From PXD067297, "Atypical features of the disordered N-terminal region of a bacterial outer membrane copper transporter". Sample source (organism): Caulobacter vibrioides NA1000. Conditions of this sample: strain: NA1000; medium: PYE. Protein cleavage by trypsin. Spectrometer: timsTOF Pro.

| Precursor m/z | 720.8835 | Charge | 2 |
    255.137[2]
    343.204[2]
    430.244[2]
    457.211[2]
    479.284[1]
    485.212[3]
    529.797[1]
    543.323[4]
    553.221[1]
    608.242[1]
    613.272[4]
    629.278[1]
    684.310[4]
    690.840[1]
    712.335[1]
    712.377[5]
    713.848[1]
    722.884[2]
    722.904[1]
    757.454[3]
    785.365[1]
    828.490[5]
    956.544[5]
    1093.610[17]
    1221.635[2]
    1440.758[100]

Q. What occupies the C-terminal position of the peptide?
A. Arginine [R].

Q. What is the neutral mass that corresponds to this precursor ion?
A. Subtract 1.00728 from the m/z and multiply the result by 2: 1439.752 Da.

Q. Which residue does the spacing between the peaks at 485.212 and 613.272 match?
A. Here the gap is 128.060, a match for glutamine (Q) with its residue mass of 128.059.

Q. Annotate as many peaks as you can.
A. y3+ 343.204; y4+ 430.244; b4+ 485.212; y5+ 543.323; b5+ 613.272; b6+ 684.310; parent-NH3++ 712.377; y7+ 757.454; b7+ 785.365; y8+ 828.490; y9+ 956.544; y10+ 1093.610; parent+ 1440.758

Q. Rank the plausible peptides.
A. AFEHQATILSAPR
Estimated probability: 99%

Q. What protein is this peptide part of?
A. ATP-dependent dethiobiotin synthetase BioD (bioD, B8GVE1), residues 192 to 204.

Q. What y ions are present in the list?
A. y3, y4, y5, y7, y8, y9 and y10.